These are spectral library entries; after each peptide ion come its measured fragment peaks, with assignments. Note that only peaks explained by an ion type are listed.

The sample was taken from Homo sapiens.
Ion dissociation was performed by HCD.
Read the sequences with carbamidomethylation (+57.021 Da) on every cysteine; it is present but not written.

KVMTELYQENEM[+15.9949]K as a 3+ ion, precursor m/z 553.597
129.102=15 y1-H2O
130.086=6 y1-NH3
136.076=100 Imm-Y
147.113=9 y1
231.097=2 int(TE)
292.130=10 int(YQ)
294.149=8 y2
344.181=2 int(TEL)
359.211=4 b3
405.181=5 y3-H2O
473.235=5 y4-CH4SO
475.224=6 int(MTEL)
537.236=12 y4
571.290=5 b5-H2O
589.302=24 b5
602.281=11 y5-CH4SO
648.264=7 y5-H2O
666.275=23 y5
674.391=6 a6
684.373=8 b6-H2O
702.384=58 b6
730.338=6 y6-CH4SO
776.321=4 y6-H2O
777.308=19 y6-NH3
794.337=16 y6
865.446=9 b7
957.400=5 y7
Match confidence: 0.99